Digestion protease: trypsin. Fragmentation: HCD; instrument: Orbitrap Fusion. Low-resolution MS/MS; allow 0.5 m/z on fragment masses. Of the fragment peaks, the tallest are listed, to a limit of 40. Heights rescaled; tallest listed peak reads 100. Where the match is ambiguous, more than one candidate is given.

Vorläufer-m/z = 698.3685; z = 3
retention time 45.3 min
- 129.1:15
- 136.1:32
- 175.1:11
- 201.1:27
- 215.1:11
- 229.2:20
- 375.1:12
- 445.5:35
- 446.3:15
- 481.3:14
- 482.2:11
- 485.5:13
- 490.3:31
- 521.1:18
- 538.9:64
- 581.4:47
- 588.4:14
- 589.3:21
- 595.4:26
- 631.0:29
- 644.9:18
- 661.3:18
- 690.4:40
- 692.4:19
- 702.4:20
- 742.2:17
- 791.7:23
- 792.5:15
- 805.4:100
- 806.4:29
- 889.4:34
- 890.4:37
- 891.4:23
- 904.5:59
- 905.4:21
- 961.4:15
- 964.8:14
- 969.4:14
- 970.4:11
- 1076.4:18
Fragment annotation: y1 (175.1), y4 (490.3), y5 (589.3), y6 (690.4), y7 (805.4), y8 (904.5), b2 (229.2), b5 (661.3), b8 (961.4), b8++ (481.3), b9 (1076.4), b9++ (538.9), b10++ (595.4), b11++ (644.9), b12++ (702.4), a2 (201.1), p-H2O+++ (692.4), y7 13C (806.4), y8 13C (905.4)
Match: VEERFKGDDIVDTVTLTR (prob. 99%)
Modified residues: none
Calculated monoisotopic mass: 2092.0800 Da
Precursor error: +1.7 ppm
Precursor neutral mass: 2092.084 Da
Order taken from the database: V1-E2, E3-F5, K6-D8, T15-T17